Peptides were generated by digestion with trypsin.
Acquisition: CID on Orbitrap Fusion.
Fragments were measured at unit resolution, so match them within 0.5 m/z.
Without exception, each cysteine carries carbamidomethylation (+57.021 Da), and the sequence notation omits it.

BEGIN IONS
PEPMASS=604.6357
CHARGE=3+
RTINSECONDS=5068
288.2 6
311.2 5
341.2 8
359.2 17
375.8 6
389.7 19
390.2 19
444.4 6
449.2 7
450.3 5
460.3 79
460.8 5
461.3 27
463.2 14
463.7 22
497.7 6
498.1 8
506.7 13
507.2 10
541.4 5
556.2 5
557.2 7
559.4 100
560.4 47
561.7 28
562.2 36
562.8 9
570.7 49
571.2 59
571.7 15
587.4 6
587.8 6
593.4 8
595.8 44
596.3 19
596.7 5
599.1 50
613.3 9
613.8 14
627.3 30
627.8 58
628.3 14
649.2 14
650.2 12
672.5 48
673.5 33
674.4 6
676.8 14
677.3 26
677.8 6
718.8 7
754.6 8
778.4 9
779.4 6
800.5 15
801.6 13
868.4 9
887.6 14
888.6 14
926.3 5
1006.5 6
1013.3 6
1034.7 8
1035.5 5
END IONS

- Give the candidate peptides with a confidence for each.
  [Gln->pyro-Glu]-QEDRHEFSQLVTAIR (firm, 99%)

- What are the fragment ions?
  y2 (288.2); y3 (359.2); y4 (460.3); y5 (559.4); y6 (672.5); y7 (800.5); y8 (887.6); y8^2 (444.4); y9 (1034.7); b5 (649.2); b6^2 (389.7); b7^2 (463.7); b8^2 (506.7); b9^2 (571.2); b10^2 (627.3); b11^2 (677.3); y3-H2O (341.2); y5-H2O (541.4); b8-H2O^2 (497.7); b9-H2O^2 or y14-H2O^3 (561.7); y5 M+1 (560.4); y9 M+1 (1035.5)

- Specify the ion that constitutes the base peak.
  The peak at m/z 559.4 comes from y5, that is, the last 5 residues (VTAIR), charge 1+.

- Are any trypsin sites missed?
  No cut occurred after R4, so the count is 1.

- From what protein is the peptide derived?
  60S ribosomal protein L7a (AB1Y20_004130, A0AB34J8A0), residues 213 to 227.